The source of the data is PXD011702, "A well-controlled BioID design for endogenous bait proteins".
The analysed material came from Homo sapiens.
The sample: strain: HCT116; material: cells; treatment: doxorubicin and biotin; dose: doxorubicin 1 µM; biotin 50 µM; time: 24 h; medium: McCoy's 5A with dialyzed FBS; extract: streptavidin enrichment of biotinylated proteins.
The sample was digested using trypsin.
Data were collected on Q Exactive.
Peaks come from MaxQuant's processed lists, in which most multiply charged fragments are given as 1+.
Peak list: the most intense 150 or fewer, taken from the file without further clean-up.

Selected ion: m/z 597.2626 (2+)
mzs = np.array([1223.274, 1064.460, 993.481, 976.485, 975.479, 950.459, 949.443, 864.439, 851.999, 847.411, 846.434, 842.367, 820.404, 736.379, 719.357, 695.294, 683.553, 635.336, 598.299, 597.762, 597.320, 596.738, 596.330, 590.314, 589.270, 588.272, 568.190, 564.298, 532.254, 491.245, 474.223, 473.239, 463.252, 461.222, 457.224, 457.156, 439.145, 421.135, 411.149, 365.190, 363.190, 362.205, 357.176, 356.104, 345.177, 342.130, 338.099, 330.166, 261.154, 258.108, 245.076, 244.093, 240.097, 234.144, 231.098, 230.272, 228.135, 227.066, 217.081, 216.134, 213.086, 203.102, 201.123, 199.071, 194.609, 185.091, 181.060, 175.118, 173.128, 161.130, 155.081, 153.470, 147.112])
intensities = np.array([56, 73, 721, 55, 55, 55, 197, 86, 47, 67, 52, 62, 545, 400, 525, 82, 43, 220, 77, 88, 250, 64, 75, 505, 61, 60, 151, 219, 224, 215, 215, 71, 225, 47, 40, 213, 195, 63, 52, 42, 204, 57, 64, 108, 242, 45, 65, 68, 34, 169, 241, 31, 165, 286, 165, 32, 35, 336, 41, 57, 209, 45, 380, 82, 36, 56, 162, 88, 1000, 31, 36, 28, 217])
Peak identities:
147.112 → y1
234.144 → y2
363.190 → y3
491.245 → y4
590.314 → y5
719.357 → y6
820.404 → y7
949.443 → y8
1064.460 → y9
245.076 → b2
216.134 → y2-H2O
345.177 → y3-H2O
473.239 → y4-H2O
474.223 → y4-NH3
227.066 → b2-H2O
356.104 → b3-H2O
457.156 → b4-H2O
217.081 → a2
330.166 → int TEV
357.176 → int EVQ
Potential peptides:
1. EDETEVQESK	almost certain, 99%
Mods: none
Molecular formula: C47H76N12O24
Calculated mass: 1192.5095 Da
Precursor error: +0.9 ppm
Protein match: A-kinase anchor protein 9 (AKAP9, Q99996)
Residues: 2753-2762
Measured neutral mass: 1192.511 Da
Residues whose order the peaks leave open: none